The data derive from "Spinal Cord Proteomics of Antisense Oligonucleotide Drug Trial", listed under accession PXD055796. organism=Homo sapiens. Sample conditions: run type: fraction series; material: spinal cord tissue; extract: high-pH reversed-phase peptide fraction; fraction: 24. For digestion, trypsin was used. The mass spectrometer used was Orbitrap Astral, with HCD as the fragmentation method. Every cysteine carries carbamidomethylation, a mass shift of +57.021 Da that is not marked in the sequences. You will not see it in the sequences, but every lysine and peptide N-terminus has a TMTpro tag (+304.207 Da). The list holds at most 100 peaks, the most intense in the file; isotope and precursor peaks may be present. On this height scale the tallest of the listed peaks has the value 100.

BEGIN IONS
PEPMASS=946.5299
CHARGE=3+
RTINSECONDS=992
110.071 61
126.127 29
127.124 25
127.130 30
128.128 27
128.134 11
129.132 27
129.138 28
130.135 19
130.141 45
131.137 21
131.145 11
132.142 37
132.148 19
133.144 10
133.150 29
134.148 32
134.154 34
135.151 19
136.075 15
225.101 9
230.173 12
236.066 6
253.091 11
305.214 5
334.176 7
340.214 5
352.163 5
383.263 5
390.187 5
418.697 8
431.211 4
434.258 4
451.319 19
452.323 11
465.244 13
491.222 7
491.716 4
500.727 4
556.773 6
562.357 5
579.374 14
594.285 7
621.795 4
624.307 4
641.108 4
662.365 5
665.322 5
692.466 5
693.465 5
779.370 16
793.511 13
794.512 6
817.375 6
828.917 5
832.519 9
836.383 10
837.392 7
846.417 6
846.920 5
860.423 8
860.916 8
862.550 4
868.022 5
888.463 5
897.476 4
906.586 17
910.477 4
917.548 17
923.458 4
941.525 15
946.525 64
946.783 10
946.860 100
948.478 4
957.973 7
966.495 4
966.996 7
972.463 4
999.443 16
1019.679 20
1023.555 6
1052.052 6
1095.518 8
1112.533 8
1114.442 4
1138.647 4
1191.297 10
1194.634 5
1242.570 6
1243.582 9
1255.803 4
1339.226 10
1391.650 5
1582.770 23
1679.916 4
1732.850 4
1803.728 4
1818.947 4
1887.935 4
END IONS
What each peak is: 451.319 = y1 +K; 579.374 = y2 +Q; 692.466 = y3 +L; 793.511 = y4 +T; 906.586 = y5 +L; 1019.679 = y6 +L; 1255.803 = y8 +HV; 434.258 = b1 +E; 594.285 = b2 +C; 665.322 = b3 +A; 779.370 = b4 +N; 836.383 = b5 +G; 999.443 = b6 +Y; 1112.533 = b7 +L; 1582.770 = b11; 860.423 = b12 2+ +H; 966.495 = b14 2+ +VL; 562.357 = y2-NH3; 1095.518 = b7-NH3; 957.973 = b14-NH3 2+; 946.525 = prec 3+; 253.091 = DH internal; 334.176 = GYL internal; 352.163 = DHV internal; 465.244 = LDHV internal; 110.071 = imm. H; 136.075 = imm. Y; 305.214 = intact tag; 126.127 = tag reporter; 127.124 = tag reporter; 127.130 = tag reporter; 128.128 = tag reporter; 128.134 = tag reporter; 129.132 = tag reporter; 129.138 = tag reporter; 130.135 = tag reporter; 130.141 = tag reporter; 131.137 = tag reporter; 131.145 = tag reporter; 132.142 = tag reporter; 132.148 = tag reporter; 133.144 = tag reporter; 133.150 = tag reporter; 134.148 = tag reporter; 134.154 = tag reporter; 135.151 = tag reporter; 452.323 = y1 13C; 794.512 = y4 13C; 837.392 = b5 13C; 946.860 = prec 3+ 13C; 966.996 = b14 2+ 13C
Proposed peptide: ECANGYLELLDHVLLTLQK (99%)
Modifications: only the fixed ones | Theoretical neutral mass: 2836.5654 Da | Precursor mass error: +0.9 ppm | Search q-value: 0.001 | Protein match: Talin-1 (TLN1, Q9Y490) | Position in protein: 2242-2260 | Organism: Homo sapiens | Stretches of unproven order: E8-D11